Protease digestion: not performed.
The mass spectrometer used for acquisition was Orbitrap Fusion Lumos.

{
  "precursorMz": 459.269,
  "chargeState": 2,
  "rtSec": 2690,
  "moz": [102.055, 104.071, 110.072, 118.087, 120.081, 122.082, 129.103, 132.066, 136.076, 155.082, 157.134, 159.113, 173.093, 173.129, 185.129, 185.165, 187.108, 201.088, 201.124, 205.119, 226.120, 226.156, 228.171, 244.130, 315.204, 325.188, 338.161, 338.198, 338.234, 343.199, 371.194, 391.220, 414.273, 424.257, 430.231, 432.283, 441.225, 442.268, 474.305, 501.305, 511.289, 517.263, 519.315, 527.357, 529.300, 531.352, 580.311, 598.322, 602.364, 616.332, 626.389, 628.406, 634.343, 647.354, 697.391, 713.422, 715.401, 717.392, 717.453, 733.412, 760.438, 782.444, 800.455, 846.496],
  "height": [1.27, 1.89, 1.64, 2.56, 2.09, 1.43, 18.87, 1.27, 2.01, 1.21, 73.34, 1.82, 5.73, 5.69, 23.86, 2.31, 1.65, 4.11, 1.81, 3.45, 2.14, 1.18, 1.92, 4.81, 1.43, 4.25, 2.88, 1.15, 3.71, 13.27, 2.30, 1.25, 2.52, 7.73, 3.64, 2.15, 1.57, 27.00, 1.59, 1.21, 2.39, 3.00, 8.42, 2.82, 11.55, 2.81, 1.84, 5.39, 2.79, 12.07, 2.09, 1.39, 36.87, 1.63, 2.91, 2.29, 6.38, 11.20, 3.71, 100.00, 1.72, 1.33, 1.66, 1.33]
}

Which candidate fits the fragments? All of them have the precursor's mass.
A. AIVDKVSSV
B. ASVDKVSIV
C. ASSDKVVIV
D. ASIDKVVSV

A

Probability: 99%
What each peak is:
y1: 118.087
y2: 205.119
y4: 391.220
y5: 519.315
y6: 634.343
y7: 733.412
y8: 846.496
b2: 185.129
b6: 626.389
b7: 713.422
b8: 800.455
y2-H2O: 187.108
y5-H2O: 501.305
y6-H2O: 616.332
y7-H2O: 715.401
b8-H2O: 782.444
a2: 157.134
internal KV: 228.171
internal DK: 244.130
internal KVS: 315.204
internal VDK: 343.199
internal DKVS: 430.231
internal VDKV: 442.268